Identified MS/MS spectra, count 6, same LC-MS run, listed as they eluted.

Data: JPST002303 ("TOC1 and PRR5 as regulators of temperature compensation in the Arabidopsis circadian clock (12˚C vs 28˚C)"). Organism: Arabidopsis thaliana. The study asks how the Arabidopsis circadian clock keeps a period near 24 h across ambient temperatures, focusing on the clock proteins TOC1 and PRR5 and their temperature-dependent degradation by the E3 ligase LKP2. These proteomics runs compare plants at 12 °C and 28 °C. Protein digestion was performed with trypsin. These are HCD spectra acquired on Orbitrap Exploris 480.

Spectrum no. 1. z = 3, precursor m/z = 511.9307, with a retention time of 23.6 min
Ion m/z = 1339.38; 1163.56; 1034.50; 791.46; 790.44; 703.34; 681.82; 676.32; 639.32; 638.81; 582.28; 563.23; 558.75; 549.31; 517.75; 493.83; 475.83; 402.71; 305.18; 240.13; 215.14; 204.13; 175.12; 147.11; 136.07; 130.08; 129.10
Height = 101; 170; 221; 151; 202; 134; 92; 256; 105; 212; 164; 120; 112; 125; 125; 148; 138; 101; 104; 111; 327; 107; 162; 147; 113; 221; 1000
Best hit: KEIEDETDRITGK
Posterior probability: 0.99
Chemical formula: C63H108N18O26
Ion assignments: 147.11 = y1; 204.13 = y2; 305.18 = y3; 790.44 = y7; 1034.50 = y9; 517.75 = y9^2; 1163.56 = y10; 582.28 = y10^2; 638.81 = y11^2; 703.34 = y12^2; 558.75 = b9^2; 129.10 = y1-H2O; 130.08 = y1-NH3; 240.13 = b2-H2O

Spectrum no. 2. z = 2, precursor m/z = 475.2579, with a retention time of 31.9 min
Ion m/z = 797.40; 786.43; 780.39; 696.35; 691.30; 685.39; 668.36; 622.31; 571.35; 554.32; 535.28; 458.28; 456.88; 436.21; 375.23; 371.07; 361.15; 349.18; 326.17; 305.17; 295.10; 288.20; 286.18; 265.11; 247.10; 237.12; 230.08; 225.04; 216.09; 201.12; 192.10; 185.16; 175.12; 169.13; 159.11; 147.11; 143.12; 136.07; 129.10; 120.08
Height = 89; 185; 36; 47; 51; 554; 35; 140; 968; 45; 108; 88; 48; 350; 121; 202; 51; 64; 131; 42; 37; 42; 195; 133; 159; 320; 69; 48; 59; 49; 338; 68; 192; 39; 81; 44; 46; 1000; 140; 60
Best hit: YTNPVSIR
Posterior probability: 0.99
Chemical formula: C42H68N12O13
Ion assignments: 175.12 = y1; 288.20 = y2; 375.23 = y3; 571.35 = y5; 286.18 = y5^2; 685.39 = y6; 786.43 = y7; 265.11 = b2; 554.32 = y5-NH3; 668.36 = y6-NH3; 247.10 = b2-H2O; 361.15 = b3-H2O; 237.12 = a2; 201.12 = internal SI; 216.09 = internal TN; 136.07 = Imm-Y
Another precursor seems to contribute: APSTYGGGLSVSSSR [z=3] - 349.18 = y3; 436.21 = y4; 535.28 = y5; 622.31 = y6; 691.30 = b8

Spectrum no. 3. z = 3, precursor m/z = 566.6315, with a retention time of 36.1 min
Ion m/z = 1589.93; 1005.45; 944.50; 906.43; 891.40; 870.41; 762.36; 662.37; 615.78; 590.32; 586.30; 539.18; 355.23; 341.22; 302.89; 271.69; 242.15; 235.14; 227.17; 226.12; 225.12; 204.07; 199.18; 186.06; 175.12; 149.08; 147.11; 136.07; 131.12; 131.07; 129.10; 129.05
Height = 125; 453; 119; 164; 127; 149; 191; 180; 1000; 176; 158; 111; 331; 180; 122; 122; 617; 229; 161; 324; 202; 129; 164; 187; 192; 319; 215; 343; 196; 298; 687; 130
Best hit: IQLIPQNEGDASKER
Posterior probability: 0.99
Chemical formula: C71H120N22O26
Ion assignments: 175.12 = y1; 590.32 = y5; 762.36 = y7; 891.40 = y8; 1005.45 = y9; 615.78 = y11^2; 242.15 = b2; 355.23 = b3; 225.12 = b2-NH3

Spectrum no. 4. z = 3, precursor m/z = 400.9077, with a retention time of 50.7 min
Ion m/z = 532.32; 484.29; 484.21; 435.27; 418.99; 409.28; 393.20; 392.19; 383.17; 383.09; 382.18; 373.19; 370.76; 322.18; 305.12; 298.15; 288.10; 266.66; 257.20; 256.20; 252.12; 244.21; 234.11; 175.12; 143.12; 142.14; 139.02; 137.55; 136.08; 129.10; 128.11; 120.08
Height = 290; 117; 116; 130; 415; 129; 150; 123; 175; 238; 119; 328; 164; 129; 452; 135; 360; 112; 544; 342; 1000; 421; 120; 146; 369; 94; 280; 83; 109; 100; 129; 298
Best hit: KLIEANPLFR
Posterior probability: 0.90
Chemical formula: C56H93N15O14
Ion assignments: 175.12 = y1; 322.18 = y2; 435.27 = y3; 532.32 = y4; 266.66 = y4^2; 120.08 = Imm-F

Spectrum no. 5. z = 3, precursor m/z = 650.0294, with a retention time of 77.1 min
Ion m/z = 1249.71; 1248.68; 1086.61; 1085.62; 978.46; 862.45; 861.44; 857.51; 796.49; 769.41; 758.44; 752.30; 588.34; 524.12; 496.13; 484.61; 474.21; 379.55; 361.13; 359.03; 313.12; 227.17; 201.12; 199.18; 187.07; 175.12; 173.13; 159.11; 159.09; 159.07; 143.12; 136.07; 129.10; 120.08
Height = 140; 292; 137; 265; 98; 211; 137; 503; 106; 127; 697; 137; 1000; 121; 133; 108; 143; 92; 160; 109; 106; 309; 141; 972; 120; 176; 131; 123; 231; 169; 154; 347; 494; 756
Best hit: LLSSGELYDIVGIPTSKR
Posterior probability: 0.90
Chemical formula: C87H146N22O28
Ion assignments: 175.12 = y1; 588.34 = y5; 758.44 = y7; 857.51 = y8; 1085.62 = y10; 1248.68 = y11; 861.44 = y16^2; 227.17 = b2; 978.46 = b9; 199.18 = a2; 159.07 = internal GE-CO; 173.13 = internal LS-CO; 187.07 = internal GE; 201.12 = internal LS; 361.13 = internal SSGE; 136.07 = Imm-Y

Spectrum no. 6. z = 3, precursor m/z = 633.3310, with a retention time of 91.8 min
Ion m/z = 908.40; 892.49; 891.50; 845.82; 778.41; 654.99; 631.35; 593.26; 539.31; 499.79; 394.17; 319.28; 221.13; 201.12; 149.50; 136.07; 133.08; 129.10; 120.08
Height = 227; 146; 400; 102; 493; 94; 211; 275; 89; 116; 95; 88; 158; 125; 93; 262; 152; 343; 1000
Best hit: RVDLFFLVDSIAQC[Carbamidomethyl]SK
Posterior probability: 0.90
Chemical formula: C85H136N22O25S
Ion assignments: 394.17 = y3; 593.26 = y5; 908.40 = y8; 631.35 = b5; 778.41 = b6; 891.50 = b7; 129.10 = y1-H2O; 120.08 = b2-NH3^2; 201.12 = internal SI